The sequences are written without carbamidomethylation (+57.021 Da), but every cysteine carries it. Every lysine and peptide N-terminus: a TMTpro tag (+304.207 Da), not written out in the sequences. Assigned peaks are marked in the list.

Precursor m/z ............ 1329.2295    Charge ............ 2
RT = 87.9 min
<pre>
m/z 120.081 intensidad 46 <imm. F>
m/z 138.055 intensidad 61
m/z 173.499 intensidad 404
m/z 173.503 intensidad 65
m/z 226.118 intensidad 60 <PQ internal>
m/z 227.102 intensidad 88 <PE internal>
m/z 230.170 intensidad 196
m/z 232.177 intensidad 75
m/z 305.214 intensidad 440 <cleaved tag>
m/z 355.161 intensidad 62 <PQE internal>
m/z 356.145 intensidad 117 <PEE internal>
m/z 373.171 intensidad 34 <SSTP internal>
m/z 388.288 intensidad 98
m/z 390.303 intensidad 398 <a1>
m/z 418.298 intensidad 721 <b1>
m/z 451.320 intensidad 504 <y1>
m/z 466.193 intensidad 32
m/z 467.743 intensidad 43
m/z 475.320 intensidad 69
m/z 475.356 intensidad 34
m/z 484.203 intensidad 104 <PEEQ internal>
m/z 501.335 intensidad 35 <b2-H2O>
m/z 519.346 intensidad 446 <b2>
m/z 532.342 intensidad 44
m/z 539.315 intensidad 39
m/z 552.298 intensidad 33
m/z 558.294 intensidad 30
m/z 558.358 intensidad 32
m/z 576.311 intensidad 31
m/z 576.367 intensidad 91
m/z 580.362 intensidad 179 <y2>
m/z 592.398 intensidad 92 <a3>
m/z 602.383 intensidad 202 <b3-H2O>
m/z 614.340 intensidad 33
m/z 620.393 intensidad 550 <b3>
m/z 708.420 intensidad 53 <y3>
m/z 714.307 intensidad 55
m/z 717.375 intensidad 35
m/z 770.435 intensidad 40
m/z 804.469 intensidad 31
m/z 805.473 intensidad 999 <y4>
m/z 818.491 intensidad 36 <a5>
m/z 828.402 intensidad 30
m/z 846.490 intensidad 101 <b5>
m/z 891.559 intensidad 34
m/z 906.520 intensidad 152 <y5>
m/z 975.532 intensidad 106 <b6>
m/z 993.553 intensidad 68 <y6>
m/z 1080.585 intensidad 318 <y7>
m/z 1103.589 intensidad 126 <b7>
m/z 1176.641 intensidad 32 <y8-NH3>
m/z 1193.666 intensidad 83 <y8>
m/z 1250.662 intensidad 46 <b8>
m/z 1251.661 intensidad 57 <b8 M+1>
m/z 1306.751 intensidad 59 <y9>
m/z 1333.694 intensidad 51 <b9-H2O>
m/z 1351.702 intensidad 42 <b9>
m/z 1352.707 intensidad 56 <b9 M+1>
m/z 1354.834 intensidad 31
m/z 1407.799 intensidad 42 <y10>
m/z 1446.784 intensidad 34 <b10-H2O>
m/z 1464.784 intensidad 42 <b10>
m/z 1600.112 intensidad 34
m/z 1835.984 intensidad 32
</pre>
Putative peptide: ITTPEEQFTLISSTPQEK
Certainty: near certain
Modified residues: only the fixed ones
Calculated mass: 2656.4457 Da
Explained intensity: 79%
Backbone bonds with an ion: 16 of 17
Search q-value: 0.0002
Organism: Rattus norvegicus

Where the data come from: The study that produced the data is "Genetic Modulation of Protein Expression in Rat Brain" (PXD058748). This sample is of Rattus norvegicus origin. Recorded for this sample: material: whole brain. The protease used was trypsin. The fragmentation method was HCD, and the measurements were made on Orbitrap Fusion.